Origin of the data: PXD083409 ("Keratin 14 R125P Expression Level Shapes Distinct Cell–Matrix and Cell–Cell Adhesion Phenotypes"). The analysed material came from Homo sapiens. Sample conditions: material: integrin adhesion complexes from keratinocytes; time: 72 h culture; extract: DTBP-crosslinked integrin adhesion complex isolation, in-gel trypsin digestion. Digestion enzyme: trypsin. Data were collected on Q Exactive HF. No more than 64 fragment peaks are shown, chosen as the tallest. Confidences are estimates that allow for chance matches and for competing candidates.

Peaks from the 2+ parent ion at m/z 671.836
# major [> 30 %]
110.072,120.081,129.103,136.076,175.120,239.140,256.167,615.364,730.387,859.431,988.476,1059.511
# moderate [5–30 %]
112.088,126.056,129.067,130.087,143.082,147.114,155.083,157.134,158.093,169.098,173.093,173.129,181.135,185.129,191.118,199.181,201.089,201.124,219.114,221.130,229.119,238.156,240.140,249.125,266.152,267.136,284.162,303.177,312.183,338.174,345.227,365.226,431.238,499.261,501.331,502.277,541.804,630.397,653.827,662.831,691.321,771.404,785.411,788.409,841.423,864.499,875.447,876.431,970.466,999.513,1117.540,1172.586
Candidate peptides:
#1 [Acetyl]-QLAEEDLAQQR	doubtful, 30%
Assigned peaks: y9 (1059.511); y1 (175.120); y8 (988.476); y7 (859.431); y5 (615.364); a2 (256.167); y6 (730.387); a1 (143.082); b2-NH3 (267.136); y4 (502.277); int. LA-CO (157.134); b2 (284.162); int. DL-CO (201.124); y10 (1172.586); p-H2O++ (662.831); y3 (431.238); int. AE (201.089); y8-H2O (970.466); b2-H2O (266.152); int. LA (185.129); b3-NH3 (338.174); y2 (303.177); int. DL (229.119); y7-H2O (841.423); y1-NH3 (158.093); int. AE-CO (173.093); immonium R-NH3 (112.088)